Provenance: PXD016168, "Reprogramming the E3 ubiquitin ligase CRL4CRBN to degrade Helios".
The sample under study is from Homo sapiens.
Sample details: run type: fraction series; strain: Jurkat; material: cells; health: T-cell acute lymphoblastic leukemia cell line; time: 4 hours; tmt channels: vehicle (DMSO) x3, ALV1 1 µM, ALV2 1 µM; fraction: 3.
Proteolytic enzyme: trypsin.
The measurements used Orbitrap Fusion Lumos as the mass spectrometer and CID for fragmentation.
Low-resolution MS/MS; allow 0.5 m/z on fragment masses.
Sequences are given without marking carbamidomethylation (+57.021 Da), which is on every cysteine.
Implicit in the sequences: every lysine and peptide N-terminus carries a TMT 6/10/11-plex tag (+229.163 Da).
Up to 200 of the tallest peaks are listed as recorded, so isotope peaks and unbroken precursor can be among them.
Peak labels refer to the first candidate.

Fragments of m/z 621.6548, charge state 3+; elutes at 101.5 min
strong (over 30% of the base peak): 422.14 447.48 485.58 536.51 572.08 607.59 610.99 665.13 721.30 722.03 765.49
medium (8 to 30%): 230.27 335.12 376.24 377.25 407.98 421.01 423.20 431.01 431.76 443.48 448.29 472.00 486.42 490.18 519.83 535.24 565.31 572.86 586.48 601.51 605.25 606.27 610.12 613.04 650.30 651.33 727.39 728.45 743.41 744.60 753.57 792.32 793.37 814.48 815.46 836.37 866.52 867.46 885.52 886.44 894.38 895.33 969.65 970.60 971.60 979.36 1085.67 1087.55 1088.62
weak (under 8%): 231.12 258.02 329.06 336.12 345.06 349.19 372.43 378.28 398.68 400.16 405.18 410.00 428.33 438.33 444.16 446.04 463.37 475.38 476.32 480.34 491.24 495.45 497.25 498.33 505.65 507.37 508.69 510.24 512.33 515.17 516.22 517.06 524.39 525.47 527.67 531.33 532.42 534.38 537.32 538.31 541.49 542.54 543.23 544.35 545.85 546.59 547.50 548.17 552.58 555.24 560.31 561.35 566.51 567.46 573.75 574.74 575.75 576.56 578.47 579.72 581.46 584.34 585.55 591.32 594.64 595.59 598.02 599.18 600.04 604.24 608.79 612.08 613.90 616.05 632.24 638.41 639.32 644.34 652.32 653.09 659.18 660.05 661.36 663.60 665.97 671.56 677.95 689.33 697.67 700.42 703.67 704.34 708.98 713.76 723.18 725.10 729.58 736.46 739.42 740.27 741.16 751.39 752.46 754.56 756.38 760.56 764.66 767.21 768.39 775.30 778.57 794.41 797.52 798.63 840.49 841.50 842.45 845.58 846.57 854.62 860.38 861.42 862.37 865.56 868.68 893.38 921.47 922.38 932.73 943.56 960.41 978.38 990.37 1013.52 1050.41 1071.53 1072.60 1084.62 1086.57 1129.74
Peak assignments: y2+ +CR 335.12; y3+ +S 422.14; y4+ +L 535.24; y5+ +D 650.30; y6+ +A 721.30; y7+ +A 792.32; y8+ +E 921.47; y9+ +G 978.38; y9++ 490.18; y12++ +VAA 610.12; b4+ 644.34; b5+ +V 743.41; b6+ +A 814.48; b7+ +A 885.52; b8++ +G 472.00; b9+ +E 1071.53; b9++ 536.51; b10++ +A 572.08; b11++ +A 607.59; b12++ +D 665.13; y3+ isotope 423.20
Assignment: ATLEVAAGEAADLSCR
Conf.: high
PTMs: only the fixed ones
Elemental formula: C74[13C]4H132N21[15N]O28S
Mass error: +1.0 ppm
Cleavages seen: 11 of 15
Organism: Homo sapiens
Measured neutral mass: 1861.943 Da